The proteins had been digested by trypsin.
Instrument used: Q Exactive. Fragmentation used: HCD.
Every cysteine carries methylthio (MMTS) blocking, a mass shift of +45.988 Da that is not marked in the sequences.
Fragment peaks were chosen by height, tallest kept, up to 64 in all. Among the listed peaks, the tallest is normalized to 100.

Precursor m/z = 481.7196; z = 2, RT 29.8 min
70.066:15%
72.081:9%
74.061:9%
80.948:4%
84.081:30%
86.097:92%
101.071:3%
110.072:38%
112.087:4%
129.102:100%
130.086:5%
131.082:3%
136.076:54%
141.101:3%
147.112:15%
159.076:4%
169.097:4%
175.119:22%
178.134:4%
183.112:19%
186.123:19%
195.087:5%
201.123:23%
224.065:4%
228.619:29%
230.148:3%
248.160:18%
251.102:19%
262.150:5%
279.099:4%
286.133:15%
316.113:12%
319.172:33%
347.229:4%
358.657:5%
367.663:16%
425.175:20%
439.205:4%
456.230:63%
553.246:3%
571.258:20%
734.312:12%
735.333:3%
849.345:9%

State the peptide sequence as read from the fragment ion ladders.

For the precursor at m/z 481.7196 in charge state 2+, the neutral mass is 961.425 Da.

y-ion series, C-terminus onward, starting at 19.018 (water plus a proton):
y1 175.119: +156.101 = R
y2 262.150: +87.031 = S
y3 319.172: +57.022 = G
y4 456.230: +137.058 = H
y5 571.258: +115.028 = D
y6 734.312: +163.054 = Y
y7 849.345: +115.033 = D
Final y -> MH+: 113.09 = L/I

The spectrum is assigned to LDYDHGSR, calculated mass 961.425 Da. The steps do not tell L from I, so the letters chosen there are not shown by the ladders.

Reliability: 99%
Annotation:
- y_1, 175.119
- y_2, 262.150
- y_3, 319.172
- y_4, 456.230
- y_4^2, 228.619
- y_5, 571.258
- y_5^2, 286.133
- y_6, 734.312
- y_6^2, 367.663
- y_7, 849.345
- y_7^2, 425.175
- y_4-NH3, 439.205
- y_5-H2O, 553.246
- y_6-H2O^2, 358.657
- a_2, 201.123
- HG internal, 195.087
- DY-CO internal, 251.102
- DY internal, 279.099
- imm(L/I), 86.097
- imm(H), 110.072
- imm(R-NH3), 112.087
- imm(Y), 136.076